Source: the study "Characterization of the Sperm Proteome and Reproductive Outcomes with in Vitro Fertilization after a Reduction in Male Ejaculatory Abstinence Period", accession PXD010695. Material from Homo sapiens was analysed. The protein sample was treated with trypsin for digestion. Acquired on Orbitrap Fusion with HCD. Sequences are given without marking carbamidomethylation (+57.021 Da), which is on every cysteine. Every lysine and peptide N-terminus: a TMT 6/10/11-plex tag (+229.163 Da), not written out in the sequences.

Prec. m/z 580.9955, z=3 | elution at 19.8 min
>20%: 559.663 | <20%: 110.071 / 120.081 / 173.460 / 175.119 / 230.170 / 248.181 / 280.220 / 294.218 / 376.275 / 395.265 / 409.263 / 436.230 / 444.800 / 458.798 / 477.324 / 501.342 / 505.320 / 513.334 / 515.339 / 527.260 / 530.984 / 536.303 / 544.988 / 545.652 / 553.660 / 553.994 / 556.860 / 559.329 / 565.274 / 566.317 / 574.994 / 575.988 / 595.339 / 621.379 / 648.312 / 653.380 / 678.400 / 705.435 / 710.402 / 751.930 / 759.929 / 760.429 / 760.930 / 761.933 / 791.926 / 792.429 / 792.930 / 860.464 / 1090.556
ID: KTEVLM(ox)ENFR
Chance of being right: 90%
Other candidates: nothing close
Elemental formula: C71[13C]8H131N17[15N]2O22S; Calculated mass: 1739.9646 Da; Explained intensity: 58%; Backbone bonds with an ion: 9 of 9; Protein match: RuvB-like 1 (RUVBL1, Q9Y265); Residues: 108-117; Observed mass: 1739.965 Da; Stretches of unproven order: none
Labelled peaks: 120.081 = imm(F), 175.119 = y1, 230.170 = intact tag, 294.218 = b1++, 409.263 = b3++, 436.230 = y3, 458.798 = b4++, 515.339 = b5++, 527.260 = y8++, 559.663 = parent-CH4SO+++, 565.274 = y4, 574.994 = parent-H2O+++, 648.312 = y5-CH4SO, 653.380 = b7++, 710.402 = b8++, 860.464 = y7-CH4SO, 1090.556 = y9-CH4SO